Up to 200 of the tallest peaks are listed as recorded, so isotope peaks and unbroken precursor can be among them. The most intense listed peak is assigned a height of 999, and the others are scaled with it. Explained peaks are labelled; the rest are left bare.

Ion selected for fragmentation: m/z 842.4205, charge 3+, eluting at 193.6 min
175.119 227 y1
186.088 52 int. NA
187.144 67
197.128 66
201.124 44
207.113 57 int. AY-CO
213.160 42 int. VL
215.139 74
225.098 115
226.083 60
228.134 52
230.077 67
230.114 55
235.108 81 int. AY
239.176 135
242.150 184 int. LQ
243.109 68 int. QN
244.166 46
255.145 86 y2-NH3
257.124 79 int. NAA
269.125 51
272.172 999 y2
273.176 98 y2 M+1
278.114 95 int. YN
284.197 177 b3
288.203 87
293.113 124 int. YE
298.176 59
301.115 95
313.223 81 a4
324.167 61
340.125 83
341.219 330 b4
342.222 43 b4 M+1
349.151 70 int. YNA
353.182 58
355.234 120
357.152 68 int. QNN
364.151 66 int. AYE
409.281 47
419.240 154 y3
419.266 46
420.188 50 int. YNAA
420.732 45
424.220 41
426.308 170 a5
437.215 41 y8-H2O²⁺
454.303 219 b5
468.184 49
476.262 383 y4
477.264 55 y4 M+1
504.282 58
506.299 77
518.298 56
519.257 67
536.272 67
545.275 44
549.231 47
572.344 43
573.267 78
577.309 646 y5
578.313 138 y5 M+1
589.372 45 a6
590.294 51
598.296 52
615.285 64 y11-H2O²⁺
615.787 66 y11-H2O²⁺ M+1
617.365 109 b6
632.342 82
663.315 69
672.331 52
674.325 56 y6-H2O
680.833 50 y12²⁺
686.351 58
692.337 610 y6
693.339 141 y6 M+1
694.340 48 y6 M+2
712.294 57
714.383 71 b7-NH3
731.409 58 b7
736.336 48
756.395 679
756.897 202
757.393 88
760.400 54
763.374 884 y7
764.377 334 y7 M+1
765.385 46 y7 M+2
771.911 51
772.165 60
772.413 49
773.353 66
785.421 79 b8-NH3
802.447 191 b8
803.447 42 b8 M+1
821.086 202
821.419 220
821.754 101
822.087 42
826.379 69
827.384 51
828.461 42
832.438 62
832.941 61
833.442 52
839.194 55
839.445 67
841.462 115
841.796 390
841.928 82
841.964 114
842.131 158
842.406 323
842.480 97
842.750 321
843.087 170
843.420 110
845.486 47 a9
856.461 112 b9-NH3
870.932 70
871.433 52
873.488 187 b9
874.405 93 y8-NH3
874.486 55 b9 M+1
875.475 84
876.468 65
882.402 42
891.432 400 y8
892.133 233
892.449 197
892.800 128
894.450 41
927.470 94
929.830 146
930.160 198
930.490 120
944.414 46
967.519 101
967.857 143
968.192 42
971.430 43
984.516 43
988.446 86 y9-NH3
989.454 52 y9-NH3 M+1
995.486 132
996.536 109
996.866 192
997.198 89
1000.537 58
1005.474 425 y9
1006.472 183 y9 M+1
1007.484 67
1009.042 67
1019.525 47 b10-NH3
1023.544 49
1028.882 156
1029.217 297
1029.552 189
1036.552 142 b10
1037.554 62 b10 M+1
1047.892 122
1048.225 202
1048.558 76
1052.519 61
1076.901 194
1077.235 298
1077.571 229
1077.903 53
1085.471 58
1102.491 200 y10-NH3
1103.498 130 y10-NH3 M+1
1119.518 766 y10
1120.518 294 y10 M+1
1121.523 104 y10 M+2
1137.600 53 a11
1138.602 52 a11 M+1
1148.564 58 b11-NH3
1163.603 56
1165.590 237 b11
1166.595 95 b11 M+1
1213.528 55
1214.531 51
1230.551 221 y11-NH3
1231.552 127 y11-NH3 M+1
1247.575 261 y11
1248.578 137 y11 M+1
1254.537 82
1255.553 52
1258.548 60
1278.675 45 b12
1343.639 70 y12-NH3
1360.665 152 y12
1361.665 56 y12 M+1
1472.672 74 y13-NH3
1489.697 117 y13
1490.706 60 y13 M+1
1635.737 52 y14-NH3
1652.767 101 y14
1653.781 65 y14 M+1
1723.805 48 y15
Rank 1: AVLGLYNAAYELQNNQADTGFPR
How sure: almost certain, 99%
Mods: none
Error: +2.0 ppm
Bond coverage: 20 of 22
Protein: Membrane-associated protein Hem (Hem, P55162)
Location: 150-172
Species: Drosophila melanogaster

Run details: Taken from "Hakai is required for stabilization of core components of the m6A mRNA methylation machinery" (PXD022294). Organism(s): Drosophila melanogaster. Sample conditions: strain: S2R+; material: cells; genotype: control knockdown (lacZ dsRNA). Cleaved with trypsin. Tandem mass spectra were obtained on Q Exactive Plus by means of HCD fragmentation.